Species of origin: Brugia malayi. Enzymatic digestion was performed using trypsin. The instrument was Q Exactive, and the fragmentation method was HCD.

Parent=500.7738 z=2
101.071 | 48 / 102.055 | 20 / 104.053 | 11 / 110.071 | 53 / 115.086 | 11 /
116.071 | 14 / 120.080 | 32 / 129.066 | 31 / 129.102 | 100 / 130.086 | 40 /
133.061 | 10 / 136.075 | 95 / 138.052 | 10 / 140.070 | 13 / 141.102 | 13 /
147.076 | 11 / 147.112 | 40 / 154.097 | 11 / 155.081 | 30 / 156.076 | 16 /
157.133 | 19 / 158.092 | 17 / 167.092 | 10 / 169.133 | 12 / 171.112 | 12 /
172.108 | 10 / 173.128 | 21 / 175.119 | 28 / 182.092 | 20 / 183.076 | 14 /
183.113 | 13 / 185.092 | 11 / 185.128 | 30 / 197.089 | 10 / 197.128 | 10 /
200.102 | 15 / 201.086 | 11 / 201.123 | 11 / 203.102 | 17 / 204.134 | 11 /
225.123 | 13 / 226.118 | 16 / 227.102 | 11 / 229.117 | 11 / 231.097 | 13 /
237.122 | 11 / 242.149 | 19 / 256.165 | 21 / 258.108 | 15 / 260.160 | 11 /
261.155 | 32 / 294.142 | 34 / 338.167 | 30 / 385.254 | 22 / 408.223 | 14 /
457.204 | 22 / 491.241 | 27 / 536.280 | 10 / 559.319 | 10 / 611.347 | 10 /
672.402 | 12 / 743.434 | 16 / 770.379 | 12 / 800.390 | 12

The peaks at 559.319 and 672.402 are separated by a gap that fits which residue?
The peaks are 113.083 apart, matching leucine or isoleucine (L/I) with residue mass 113.084.

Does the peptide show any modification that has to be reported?
Modifications to report: none.

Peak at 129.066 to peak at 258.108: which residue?
The separation is 129.042, consistent with glutamate (E) at residue mass 129.043.

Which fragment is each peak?
101.071 → a2
102.055 → E immonium
129.066 → b2
129.102 → y1-18
130.086 → y1-17
147.112 → y1
258.108 → b3
261.155 → y2
559.319 → y5
672.402 → y6
743.434 → y7

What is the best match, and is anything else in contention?
* GAEALAQVNK [99%]

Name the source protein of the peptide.
Calcium-transporting ATPase (Bma-mca-2, A0A1P6C3Q8), residues 21 to 30.

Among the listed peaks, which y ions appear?
y1, y2, y5, y6 and y7.

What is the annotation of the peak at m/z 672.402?
m/z 672.402 is y6: the last 6 residues (LAQVNK), charge 1+.

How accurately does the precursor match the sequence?
The theoretical m/z is 500.7747, which gives an error of -1.9 ppm.